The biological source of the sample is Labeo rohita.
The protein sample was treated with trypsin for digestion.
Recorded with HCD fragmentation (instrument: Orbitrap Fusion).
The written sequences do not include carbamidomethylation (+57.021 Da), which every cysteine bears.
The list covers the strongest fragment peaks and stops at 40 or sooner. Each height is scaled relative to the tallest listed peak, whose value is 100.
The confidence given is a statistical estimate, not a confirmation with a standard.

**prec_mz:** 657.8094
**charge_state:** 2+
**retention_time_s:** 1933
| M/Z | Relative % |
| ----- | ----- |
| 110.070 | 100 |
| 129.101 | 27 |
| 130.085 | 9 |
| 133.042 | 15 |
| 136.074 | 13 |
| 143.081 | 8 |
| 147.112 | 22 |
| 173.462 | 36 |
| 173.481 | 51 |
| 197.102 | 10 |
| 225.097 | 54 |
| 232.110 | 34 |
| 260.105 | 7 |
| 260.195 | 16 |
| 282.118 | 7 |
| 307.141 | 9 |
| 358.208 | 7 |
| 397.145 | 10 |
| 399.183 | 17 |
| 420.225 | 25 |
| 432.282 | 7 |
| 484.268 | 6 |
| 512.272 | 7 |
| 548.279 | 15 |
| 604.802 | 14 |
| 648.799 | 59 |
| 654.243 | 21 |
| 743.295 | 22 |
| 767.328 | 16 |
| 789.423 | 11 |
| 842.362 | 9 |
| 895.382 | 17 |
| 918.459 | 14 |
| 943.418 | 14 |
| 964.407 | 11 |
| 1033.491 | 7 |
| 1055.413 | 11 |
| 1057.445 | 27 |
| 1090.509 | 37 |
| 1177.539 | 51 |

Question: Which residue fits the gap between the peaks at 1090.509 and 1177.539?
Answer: The gap amounts to 87.030; the matching residue is serine (S) at residue mass 87.032.

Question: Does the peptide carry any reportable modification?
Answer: No, nothing to report.

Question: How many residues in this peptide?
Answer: 12 residues in total.

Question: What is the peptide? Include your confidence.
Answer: HSGDEGALQCLK
Confidence: 99%

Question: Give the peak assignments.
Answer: {"110.070": "immonium H", "129.101": "y1-H2O", "130.085": "y1-NH3", "133.042": "immonium C(cam)", "147.112": "y1", "197.102": "a2", "225.097": "b2", "260.195": "y2", "282.118": "b3", "397.145": "b4", "420.225": "y3", "548.279": "y4", "648.799": "precursor-H2O++", "654.243": "b7", "767.328": "b8", "789.423": "y7", "895.382": "b9", "918.459": "y8", "1033.491": "y9", "1055.413": "b10", "1090.509": "y10", "1177.539": "y11"}

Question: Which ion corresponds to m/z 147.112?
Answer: Assignment for m/z 147.112: y1, i.e. the last residue (K), charge 1+.